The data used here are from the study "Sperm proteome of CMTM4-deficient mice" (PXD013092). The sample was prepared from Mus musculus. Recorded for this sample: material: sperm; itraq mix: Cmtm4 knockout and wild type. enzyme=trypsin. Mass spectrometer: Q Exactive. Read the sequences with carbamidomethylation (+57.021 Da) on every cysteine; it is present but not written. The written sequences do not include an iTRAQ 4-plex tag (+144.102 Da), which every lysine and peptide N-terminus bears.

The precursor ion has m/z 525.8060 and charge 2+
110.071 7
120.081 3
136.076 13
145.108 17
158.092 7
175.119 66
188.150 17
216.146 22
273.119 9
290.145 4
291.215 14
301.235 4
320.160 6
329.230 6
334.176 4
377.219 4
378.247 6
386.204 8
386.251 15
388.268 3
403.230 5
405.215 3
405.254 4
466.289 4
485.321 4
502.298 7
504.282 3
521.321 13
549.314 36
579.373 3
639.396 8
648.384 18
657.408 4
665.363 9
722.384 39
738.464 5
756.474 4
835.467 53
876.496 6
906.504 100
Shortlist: {"ALGYVLDR": "99%"}
Modified residues: only the fixed ones
Calculated monoisotopic mass: 1049.5991 Da
Error: -1.6 ppm
Intensity explained: 68%
Cleavages seen: 7 of 7
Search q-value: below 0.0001
Protein: Inositol polyphosphate-5-phosphatase A (Inpp5a, Q7TNC9)
Protein positions: 209-216
Protein's organism: Mus musculus
Neutral mass: 1049.597 Da
Identified fragments:
- y1, 175.119
- y2, 290.145
- y3, 403.230
- y4, 502.298
- y5, 665.363
- y6, 722.384
- y7, 835.467
- b1, 216.146
- b2, 329.230
- b3, 386.251
- b4, 549.314
- b5, 648.384
- b7, 876.496
- y1-17, 158.092
- y2-17, 273.119
- y3-17, 386.204
- a1, 188.150
- a2, 301.235
- a4, 521.321
- internal-GYV, 320.160
- internal-LGY, 334.176
- imm(Y), 136.076
- tag ion, 145.108